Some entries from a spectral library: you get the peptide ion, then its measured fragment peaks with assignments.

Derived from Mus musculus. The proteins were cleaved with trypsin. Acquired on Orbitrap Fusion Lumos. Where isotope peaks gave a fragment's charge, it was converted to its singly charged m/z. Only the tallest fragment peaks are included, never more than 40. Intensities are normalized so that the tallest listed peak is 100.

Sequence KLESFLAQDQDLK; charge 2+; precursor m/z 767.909
(129.1021;55.1) [y1-18] (147.1127;21.6) [y1] (175.1187;19.3) (178.0533;14.4)
(197.1652;8.9) (200.1392;39.9) (210.0246;8.5) (242.1865;14.7) [b2]
(260.1975;27.7) [y2] (353.2193;7.6) [b3-18] (364.1485;7.7) [int ESF] (371.2303;10.6) [b3]
(503.2842;17.4) [y4] (531.2876;9.9) (618.3109;14.3) [y5] (671.2968;7.8)
(690.4157;7.6) [a6] (718.4160;13.3) [b6] (727.9072;8.4) (743.4423;16.1)
(746.3708;16.9) [y6] (789.4383;10.3) (814.4783;16.3) (817.4055;53.5) [y7]
(913.4561;8.6) [y8-17] (930.4873;27.8) [y8] (979.4856;13.0) (979.9714;16.4)
(1032.5337;14.0) [b9] (1077.5605;19.9) [y9] (1099.0323;11.0) (1164.5884;49.9) [y10]
(1275.6228;46.6) [b11] (1293.6309;62.8) [y11] (1388.7063;10.6) [b12] (1406.7161;27.8) [y12]
(1534.8088;100.0) [p] (1842.9003;41.3) (2054.9287;15.2) (2072.9607;85.0)
Assignment confidence: secure

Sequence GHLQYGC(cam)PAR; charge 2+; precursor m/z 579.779
(110.0713;7.8) [imm. H] (129.1023;4.4) (167.0930;16.6) [a2] (175.1193;10.5) [y1]
(178.0608;14.1) (187.1447;3.0) (195.0880;65.4) [b2] (210.0257;8.4)
(231.0983;4.5) (241.0828;4.9) (259.0933;4.7) (261.1600;3.4)
(290.1620;4.6) [b3-18] (308.1723;22.0) [b3] (309.6649;5.7) (310.1045;7.7)
(326.1835;10.5) [y3-17] (328.1150;12.1) (343.2104;4.5) [y3] (346.1267;3.7)
(381.1783;3.7) (399.1890;3.1) (436.2310;5.3) [b4] (524.3323;5.0)
(560.2626;18.0) [y5] (571.2766;3.1) (618.3217;11.7) (698.3502;4.3)
(715.3748;100.0) (723.3251;33.6) [y6] (738.4640;6.7) (833.3699;3.1)
(834.3584;11.7) [y7-17] (851.3822;55.5) [y7] (874.3992;6.9) (901.4710;9.0)
(947.4425;3.9) [y8-17] (964.4659;69.3) [y8] (1021.4683;4.4) (1123.5135;21.6)
Assignment confidence: secure